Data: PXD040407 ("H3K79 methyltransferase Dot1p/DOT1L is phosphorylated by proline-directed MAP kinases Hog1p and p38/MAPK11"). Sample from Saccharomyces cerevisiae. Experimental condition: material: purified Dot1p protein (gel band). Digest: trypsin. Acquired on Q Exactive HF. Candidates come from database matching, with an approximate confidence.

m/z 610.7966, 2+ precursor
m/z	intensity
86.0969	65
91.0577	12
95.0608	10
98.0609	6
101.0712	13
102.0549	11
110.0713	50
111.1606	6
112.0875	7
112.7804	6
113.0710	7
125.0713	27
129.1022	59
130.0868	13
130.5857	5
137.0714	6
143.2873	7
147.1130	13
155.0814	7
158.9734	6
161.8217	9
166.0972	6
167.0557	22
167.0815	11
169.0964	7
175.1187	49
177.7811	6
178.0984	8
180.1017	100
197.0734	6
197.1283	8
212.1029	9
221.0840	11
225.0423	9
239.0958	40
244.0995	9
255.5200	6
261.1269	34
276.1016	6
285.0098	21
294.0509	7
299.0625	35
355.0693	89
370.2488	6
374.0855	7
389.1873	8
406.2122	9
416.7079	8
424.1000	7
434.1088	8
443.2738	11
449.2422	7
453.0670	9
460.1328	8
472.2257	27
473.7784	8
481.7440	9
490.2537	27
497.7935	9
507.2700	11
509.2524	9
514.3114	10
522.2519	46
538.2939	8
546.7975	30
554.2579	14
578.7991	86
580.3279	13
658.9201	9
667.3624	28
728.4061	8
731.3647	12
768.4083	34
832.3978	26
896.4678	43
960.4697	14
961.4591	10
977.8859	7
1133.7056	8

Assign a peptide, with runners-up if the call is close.
1. IM(+15.99)QTSHGM(+15.99)KR [confident]

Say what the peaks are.
175.12 is y1 | 507.27 is y4 | 731.36 is y6 | 832.40 is y7 | 416.71 is y7 2+ | 960.47 is y8 | 554.26 is y9 2+ | 261.13 is b2 | 389.19 is b3 | 443.27 is y4-CH4SO | 580.33 is y5-CH4SO | 667.36 is y6-CH4SO | 768.41 is y7-CH4SO | 896.47 is y8-CH4SO | 197.13 is b2-CH4SO | 472.23 is b4-H2O | 578.80 is p-CH4SO 2+ | 86.10 is immonium L/I | 101.07 is immonium Q | 110.07 is immonium H | 112.09 is immonium R-NH3

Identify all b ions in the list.
b2 and b3.